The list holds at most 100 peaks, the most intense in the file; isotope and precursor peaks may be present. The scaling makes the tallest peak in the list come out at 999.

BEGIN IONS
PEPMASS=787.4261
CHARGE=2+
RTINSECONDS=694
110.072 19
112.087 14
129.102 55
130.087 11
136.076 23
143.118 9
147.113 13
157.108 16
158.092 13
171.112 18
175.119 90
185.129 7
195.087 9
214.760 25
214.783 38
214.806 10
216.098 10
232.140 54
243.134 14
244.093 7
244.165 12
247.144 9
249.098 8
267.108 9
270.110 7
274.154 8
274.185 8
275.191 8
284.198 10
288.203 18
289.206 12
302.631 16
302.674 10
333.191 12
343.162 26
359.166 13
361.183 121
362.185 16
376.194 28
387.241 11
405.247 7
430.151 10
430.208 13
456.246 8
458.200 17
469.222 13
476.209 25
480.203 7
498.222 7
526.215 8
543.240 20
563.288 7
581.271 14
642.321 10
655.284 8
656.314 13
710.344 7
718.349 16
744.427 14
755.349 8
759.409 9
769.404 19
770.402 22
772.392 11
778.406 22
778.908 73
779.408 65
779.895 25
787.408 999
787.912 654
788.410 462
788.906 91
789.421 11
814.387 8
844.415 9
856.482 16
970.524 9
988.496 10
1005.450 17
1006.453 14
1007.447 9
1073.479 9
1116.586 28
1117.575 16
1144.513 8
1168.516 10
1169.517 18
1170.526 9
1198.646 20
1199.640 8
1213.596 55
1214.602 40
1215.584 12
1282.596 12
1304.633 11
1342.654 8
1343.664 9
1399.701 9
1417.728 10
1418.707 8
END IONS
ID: RLASISVENVESNR 0.90
Modified residues: none | Formula: C64H112N22O24 | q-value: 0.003 | Source protein: Fructose-bisphosphate aldolase (LOC100832935, I1GXE4) | Species: Brachypodium distachyon | Precursor neutral mass: 1572.838 Da
Fragment ions:
y1: 175.12
prec-NH3^2: 778.91
prec-NH3^2 13C: 779.41
y3: 376.19
int(VEN): 343.16
prec-H2O^2: 778.41
b11: 1198.65
b8: 856.48
y6: 718.35
y1-H2O: 157.11
immonium R-NH3: 112.09
y1-NH3: 158.09
y3-NH3: 359.17
y11-H2O: 1215.58
y12: 1304.63
y13: 1417.73
b9: 970.52
b13: 1399.70
b11 13C: 1199.64

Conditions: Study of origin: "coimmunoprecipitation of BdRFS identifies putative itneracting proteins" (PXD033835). Origin (species): Brachypodium distachyon. Sample conditions: material: leaf; health: healthy; extract: co-immunoprecipitation eluate, in-gel trypsin digest. The proteins were cleaved with trypsin. Fragmentation by HCD; spectra measured on Q Exactive HF.